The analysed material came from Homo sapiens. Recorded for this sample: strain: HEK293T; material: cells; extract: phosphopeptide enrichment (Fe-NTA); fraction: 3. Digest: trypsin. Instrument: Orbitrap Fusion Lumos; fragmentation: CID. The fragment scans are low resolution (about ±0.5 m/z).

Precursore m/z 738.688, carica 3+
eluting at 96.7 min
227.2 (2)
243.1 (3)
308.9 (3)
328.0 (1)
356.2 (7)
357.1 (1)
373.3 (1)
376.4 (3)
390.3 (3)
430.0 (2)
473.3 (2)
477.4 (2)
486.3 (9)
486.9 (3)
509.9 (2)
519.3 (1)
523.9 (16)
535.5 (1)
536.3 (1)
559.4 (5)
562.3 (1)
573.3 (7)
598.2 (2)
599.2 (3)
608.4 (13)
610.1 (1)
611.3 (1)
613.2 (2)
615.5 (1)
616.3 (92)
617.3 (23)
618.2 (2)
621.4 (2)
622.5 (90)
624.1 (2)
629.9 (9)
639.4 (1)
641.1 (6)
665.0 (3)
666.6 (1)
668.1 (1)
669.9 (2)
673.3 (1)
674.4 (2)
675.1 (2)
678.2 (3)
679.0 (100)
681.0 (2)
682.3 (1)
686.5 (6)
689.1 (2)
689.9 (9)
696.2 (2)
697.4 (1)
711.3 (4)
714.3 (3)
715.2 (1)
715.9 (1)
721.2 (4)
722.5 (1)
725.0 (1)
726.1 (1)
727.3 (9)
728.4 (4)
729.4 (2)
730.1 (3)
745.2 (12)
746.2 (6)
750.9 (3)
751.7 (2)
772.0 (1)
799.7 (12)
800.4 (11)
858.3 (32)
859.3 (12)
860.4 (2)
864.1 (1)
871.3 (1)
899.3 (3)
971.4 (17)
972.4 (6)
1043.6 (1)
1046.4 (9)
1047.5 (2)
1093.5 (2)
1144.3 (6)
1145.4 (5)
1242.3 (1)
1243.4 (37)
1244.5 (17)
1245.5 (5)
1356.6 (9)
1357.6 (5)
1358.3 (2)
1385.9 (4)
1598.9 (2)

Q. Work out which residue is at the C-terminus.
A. Arginine, symbol R.

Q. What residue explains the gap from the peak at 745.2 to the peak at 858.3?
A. The spacing comes out at 113.1. That corresponds to leucine or isoleucine (L/I), residue mass 113.1.

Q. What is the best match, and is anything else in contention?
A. (tmt)-LGADEDS(ph)FVILEPETNR
Certainty: 0.99

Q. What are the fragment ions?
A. 390.3: y3; 616.3: y5; 745.2: y6; 858.3: y7; 971.4: y8; 486.3: y8 2+; 1144.3: b8; 1243.4: b9; 622.5: b9 2+; 1356.6: b10; 679.0: b10 2+; 599.2: y5-NH3; 727.3: y6-H2O; 1046.4: b8-H3PO4; 523.9: b8-H3PO4 2+; 613.2: b9-H2O 2+; 629.9: b10-H3PO4 2+; 686.5: b11-H3PO4 2+; 799.7: b12 2+ or b13-H3PO4 2+; 617.3: y5 13C; 728.4: y6-H2O 13C; 746.2: y6 13C; 859.3: y7 13C; 972.4: y8 13C; 1047.5: b8-H3PO4 13C; 1244.5: b9 13C; 1357.6: b10 13C